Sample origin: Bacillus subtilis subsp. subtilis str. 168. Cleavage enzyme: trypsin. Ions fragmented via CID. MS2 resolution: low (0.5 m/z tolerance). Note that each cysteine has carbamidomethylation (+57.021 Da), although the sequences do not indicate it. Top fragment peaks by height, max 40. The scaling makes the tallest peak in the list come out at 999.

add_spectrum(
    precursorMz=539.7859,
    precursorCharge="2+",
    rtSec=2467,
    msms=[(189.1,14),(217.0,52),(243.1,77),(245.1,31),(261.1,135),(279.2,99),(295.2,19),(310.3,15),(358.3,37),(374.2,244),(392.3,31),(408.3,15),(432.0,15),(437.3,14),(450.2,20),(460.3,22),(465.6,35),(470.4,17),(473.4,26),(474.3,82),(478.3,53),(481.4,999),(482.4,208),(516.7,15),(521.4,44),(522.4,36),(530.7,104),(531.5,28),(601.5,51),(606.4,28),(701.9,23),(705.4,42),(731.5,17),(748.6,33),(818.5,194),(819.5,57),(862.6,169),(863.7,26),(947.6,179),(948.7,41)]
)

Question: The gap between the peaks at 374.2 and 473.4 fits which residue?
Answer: Measured gap 99.2 versus residue mass 99.1: a match to valine (V).

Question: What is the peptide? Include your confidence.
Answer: SENFKVLEL, 0.90

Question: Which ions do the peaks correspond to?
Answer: 217.0: b2; 243.1: y2-H2O; 261.1: y2; 374.2: y3; 460.3: b4-H2O; 473.4: y4; 474.3: b8(2+); 478.3: b4; 530.7: prec-H2O(2+); 601.5: y5; 606.4: b5; 705.4: b6; 748.6: y6; 818.5: b7; 819.5: b7 13C; 862.6: y7; 863.7: y7 13C; 947.6: b8; 948.7: b8 13C

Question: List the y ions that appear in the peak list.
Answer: y2, y3, y4, y5, y6 and y7.